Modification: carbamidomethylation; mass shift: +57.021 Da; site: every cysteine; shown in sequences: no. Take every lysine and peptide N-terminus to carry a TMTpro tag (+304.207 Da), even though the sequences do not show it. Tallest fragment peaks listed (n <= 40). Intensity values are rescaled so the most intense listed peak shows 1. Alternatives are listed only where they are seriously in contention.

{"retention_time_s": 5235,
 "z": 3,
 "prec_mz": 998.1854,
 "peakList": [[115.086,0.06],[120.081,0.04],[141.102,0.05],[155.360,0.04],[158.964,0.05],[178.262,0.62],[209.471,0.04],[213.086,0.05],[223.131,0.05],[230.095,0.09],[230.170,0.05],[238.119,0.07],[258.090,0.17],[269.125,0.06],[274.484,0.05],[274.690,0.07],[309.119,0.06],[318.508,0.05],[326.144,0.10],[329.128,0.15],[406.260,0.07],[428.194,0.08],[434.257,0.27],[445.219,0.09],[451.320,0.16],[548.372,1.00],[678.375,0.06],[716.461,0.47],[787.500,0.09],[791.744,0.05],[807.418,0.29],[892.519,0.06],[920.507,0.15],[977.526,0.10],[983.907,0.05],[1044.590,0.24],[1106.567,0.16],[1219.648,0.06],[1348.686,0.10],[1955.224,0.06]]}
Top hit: EPFELGELEQPNGGFPCAPAPK (confidence 0.99)
Monoisotopic mass: 2991.5297 Da
Precursor mass error: +1.5 ppm
Share of listed intensity explained: 70%
From protein: Endophilin-A2 (Sh3gl1, Q62419)
Precursor neutral mass: 2991.534 Da
Order taken from the database: P2-F3, Q10-F15, P16-C17, P19-A20
Ions assigned: y2 548.372, y4 716.461, b4 807.418, b1 434.257, y7 1044.590, int(PC) 258.090, y1 451.320, b7 1106.567, int(PCA) 329.128, b5 920.507, b9 1348.686, int(PNGG) 326.144, b6 977.526, y5 787.500, int(PC-CO) 230.095, a1 406.260, y2(2+) 274.690, b8 1219.648, int(PNG) 269.125, b3 678.375, F immonium 120.081

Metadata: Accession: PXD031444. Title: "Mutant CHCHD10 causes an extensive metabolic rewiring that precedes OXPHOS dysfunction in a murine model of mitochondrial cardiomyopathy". Biological source: Mus musculus. Heart tissue was minced, homogenized and lysed in 9 M urea, 50 mM Tris pH 8 with phosphatase and protease inhibitors. LC-MS/MS was run on an Orbitrap Fusion Lumos. Recorded for this sample: material: heart. Proteolysis: trypsin. Instrument and fragmentation method: Orbitrap Fusion Lumos, HCD.